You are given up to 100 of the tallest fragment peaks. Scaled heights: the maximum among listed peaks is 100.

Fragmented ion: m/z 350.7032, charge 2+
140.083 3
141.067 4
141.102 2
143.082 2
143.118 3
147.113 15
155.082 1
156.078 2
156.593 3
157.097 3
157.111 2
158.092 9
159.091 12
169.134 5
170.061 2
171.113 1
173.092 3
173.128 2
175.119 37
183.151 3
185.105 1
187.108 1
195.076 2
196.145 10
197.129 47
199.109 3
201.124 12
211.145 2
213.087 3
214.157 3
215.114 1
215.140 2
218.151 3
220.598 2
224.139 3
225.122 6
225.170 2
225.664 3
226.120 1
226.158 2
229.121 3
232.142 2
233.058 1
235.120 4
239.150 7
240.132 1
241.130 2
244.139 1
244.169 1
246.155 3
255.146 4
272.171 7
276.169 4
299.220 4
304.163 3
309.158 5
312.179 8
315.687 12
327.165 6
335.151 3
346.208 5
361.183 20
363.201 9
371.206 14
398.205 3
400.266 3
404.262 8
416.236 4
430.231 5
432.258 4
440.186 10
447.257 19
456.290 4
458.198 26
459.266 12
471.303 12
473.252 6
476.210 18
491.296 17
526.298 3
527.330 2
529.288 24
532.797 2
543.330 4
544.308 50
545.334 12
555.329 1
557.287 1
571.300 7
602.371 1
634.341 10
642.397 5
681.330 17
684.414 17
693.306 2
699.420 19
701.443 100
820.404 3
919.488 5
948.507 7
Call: GVPTQAK
Confidence: 90%
Theoretical neutral mass: 699.3915 Da | Mass error: +0.4 ppm | Bonds covered: 5 of 6 | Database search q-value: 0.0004 | Source protein: Transforming growth factor beta-1-induced transcript 1 protein (TGFB1I1, O43294)
Peak identities:
147.113 → y1+
157.097 → b2+
201.124 → y2-NH3+
218.151 → y2+
226.158 → a3+
346.208 → y3+
430.231 → y4-NH3+
447.257 → y4+
526.298 → y5-H2O+
544.308 → y5+

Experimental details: The sample analysed here came from Homo sapiens. Protease for the digest: trypsin.